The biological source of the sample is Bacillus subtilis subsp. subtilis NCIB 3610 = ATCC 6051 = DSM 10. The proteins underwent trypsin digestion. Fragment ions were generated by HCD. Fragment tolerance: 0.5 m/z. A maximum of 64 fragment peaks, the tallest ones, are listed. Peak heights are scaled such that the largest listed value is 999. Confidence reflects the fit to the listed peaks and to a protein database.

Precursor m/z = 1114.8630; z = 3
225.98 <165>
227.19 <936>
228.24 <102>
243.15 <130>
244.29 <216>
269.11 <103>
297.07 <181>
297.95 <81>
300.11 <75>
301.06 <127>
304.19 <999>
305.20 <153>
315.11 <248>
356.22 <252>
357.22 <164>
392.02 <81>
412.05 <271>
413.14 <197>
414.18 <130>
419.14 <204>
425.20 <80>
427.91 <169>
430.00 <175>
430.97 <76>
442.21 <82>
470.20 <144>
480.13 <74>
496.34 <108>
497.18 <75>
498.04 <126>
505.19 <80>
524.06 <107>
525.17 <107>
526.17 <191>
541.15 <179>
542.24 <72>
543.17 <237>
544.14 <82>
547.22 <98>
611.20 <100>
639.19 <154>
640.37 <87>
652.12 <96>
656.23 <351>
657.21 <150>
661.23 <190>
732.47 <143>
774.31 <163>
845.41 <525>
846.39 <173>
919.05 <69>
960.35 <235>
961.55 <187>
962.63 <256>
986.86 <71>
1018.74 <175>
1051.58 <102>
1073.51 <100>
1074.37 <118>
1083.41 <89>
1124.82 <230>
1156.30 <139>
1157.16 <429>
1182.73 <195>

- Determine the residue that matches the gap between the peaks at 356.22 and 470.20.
  The gap comes to 113.98. The residue that fits is asparagine (N), residue mass 114.04.

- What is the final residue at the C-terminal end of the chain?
  Arginine [R].

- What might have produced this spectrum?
  IIENADIFDFELSQEDM[+15.9949]DKIDALNKDER, near certain

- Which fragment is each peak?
  304.19  y2
419.14  y3
547.22  y4
661.23  y5
774.31  y6
845.41  y7
960.35  y8
1073.51  y9
732.47  y12^2+
1018.74  y17^2+
1083.41  y18^2+
227.19  b2
356.22  b3
470.20  b4
541.15  b5
656.23  b6
639.19  b6-NH3
542.24  b5 M+1
657.21  b6 M+1
846.39  y7 M+1

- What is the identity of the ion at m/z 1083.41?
  Identity of m/z 1083.41: y18^2+ - the last 18 residues (ELSQEDMDKIDALNKDER), charge 2+.

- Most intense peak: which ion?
  m/z 304.19 corresponds to y2, i.e. the last 2 residues (ER), charge 1+.

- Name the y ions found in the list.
  y2, y3, y4, y5, y6, y7, y8, y9, y12, y17 and y18.